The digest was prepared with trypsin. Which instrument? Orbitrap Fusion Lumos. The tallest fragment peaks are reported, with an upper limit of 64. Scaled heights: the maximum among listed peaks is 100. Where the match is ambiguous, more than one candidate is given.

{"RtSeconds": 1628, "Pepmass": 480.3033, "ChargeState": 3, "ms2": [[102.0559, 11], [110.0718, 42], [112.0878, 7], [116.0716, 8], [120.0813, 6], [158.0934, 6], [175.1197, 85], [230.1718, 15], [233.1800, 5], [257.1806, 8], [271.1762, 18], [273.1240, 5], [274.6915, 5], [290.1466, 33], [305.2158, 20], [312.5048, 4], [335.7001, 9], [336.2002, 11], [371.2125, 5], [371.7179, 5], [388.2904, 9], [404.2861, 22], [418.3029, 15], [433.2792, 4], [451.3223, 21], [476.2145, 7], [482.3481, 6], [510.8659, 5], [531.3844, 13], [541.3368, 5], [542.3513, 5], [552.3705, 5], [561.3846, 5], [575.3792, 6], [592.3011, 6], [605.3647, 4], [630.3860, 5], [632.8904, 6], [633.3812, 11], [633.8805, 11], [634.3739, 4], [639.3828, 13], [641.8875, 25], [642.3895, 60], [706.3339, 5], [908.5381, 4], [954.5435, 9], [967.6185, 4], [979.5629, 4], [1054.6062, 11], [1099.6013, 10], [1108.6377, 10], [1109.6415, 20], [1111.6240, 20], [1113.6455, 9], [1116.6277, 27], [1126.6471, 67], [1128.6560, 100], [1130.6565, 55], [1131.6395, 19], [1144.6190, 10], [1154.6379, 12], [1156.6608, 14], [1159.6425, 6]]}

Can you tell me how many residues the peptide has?
A total of 7 residues.

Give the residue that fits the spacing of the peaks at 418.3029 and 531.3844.
gap=113.0815; residue=leucine or isoleucine (L/I); residue mass=113.0841

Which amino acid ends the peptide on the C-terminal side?
Arginine (R)

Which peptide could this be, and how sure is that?
(+304.21)-LLK(+304.21)GEDR, 0.99

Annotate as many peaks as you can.
y1+ (175.1197) | y2+ (290.1466) | intact tag (305.2158) | b1+ (418.3029) | b2+ (531.3844) | imm E (102.0559) | y4+ (476.2145) | imm R-NH3 (112.0878) | b6++ (632.8904) | b5++ (575.3792) | y1-NH3+ (158.0934) | b3++ (482.3481) | y2-NH3+ (273.1240) | b4++ (510.8659)

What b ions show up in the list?
b1, b2, b3, b4, b5 and b6.

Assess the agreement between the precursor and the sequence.
The deviation from the calculated m/z of 480.3006 is +5.6 ppm.